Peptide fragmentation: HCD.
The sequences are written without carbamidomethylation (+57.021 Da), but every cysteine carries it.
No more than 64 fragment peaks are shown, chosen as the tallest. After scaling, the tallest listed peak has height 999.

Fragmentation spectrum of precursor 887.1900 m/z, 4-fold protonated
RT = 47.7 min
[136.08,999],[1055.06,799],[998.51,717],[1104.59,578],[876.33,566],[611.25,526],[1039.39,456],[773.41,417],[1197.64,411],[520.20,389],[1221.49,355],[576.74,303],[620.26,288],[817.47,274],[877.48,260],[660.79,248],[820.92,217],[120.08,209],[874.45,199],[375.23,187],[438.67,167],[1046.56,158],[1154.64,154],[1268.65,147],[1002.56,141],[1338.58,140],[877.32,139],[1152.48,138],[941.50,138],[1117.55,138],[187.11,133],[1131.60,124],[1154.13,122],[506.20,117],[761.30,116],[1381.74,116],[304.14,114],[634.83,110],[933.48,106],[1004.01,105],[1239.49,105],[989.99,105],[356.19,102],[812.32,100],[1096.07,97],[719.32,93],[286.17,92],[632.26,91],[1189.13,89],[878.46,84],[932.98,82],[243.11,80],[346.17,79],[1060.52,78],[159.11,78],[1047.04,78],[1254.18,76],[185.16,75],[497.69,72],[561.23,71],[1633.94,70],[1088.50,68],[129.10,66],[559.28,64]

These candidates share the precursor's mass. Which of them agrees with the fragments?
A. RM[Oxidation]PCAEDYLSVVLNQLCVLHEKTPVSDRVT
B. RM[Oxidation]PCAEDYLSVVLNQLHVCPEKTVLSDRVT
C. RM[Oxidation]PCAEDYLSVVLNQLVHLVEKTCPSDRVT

Choice A (RM[Oxidation]PCAEDYLSVVLNQLCVLHEKTPVSDRVT). Matched b and y ions by option: 29 for A, 24 for B and 24 for C.

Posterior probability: 0.90
Assignments: imm(Y) = 136.08 | y_18^2 = 1055.06 | y_17^2 = 998.51 | y_19^2 = 1104.59 | b_7 = 876.33 | b_10-H2O^2 = 611.25 | b_8 = 1039.39 | y_7 = 773.41 | y_21^2 = 1197.64 | b_8^2 = 520.20 | b_10-H2O = 1221.49 | b_9^2 = 576.74 | b_10^2 = 620.26 | b_11-H2O^2 = 660.79 | y_14^2 = 820.92 | y_8 = 874.45 | y_3 = 375.23 | b_7^2 = 438.67 | y_11 = 1268.65 | y_9 = 1002.56 | b_11 = 1338.58 | b_9 = 1152.48 | y_16^2 = 941.50 | int. SV = 187.11 | y_10 = 1131.60 | y_20^2 = 1154.13 | b_6 = 761.30 | y_12 = 1381.74 | b_2 = 304.14 | y_11^2 = 634.83 | y_16-NH3^2+i = 933.48 | y_17-NH3^2 = 989.99 | int. LNQ = 356.19 | y_19-NH3^2 = 1096.07 | b_12^2 = 719.32 | int. SVV = 286.17 | b_5 = 632.26 | y_21-NH3^2 = 1189.13 | y_16-NH3^2 = 932.98 | int. NQ = 243.11 | int. SV-CO = 159.11 | y_22^2 = 1254.18 | b_4 = 561.23 | y_5-H2O = 559.28